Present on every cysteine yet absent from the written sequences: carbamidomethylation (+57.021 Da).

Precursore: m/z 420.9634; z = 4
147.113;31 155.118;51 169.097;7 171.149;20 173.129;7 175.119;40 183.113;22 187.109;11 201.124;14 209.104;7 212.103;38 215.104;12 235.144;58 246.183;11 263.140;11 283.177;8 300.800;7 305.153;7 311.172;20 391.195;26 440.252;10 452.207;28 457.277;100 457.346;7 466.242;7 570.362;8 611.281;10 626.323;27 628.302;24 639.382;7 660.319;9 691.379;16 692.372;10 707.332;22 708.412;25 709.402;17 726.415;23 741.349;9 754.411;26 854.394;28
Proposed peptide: VYVVGTAHFSDDSKR
ID confidence: fairly high, 90%
Calculated monoisotopic mass: 1679.8267 Da; Matched intensity: 21%; From protein: TraB domain containing (Trabd, A0ABK0M1Y9); Position in protein: 106-120; Precursor neutral mass: 1679.824 Da
Annotated peaks: {"169.097": "y4+++", "175.119": "y1+", "235.144": "a2+", "263.140": "b2+", "660.319": "y12++", "707.332": "y6+", "854.394": "y7+"}

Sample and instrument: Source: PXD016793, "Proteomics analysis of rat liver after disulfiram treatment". The sample analysed here came from Rattus norvegicus. The sample: strain: Sprague-Dawley; material: liver; treatment: disulfiram; dose: 100 mg/kg body weight; medium: standard diet; time: 12 weeks. Enzyme: trypsin. Fragmentation by HCD; spectra measured on Q Exactive.